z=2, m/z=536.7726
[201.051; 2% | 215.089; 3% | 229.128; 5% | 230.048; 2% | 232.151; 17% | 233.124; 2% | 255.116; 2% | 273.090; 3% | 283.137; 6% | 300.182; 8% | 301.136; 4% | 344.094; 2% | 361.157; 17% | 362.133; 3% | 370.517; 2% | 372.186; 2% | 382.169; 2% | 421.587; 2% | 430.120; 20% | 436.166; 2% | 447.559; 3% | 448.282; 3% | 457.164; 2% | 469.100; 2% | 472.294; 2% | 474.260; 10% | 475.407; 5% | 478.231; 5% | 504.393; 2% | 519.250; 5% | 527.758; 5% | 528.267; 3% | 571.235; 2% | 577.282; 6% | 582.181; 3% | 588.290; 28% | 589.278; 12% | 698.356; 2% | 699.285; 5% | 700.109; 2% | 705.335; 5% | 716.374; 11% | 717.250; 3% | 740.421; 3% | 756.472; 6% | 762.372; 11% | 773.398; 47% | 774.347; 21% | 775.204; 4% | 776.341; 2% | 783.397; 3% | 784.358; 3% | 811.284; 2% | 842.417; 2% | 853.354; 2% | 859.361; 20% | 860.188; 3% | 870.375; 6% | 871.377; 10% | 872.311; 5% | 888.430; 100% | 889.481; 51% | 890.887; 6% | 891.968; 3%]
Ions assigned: 232.151 = y_2; 474.260 = y_4; 527.758 = prec-18(2+); 528.267 = prec-17(2+); 588.290 = y_5; 698.356 = y_6-18; 716.374 = y_6; 773.398 = y_7; 870.375 = y_8-18; 871.377 = y_8-17; 888.430 = y_8
Sequence: ALDGQNLEGR
Posterior probability: 0.99
Modifications: none | Molecular formula: C43H73N15O17 | Theoretical neutral mass: 1071.5309 Da | Precursor mass error: -0.2 ppm | Bonds covered: 6 of 9 | Neutral mass: 1071.531 Da

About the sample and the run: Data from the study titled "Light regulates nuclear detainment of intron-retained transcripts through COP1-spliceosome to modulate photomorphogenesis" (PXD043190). The sample is from Arabidopsis thaliana. Conditions of this sample: genotype: DCS5 overexpression (YFP tag); treatment: immunoprecipitation bait DCS5 (YFP tag). Proteins were digested with trypsin. Peptides were fragmented with HCD and the spectra were recorded on Orbitrap Fusion.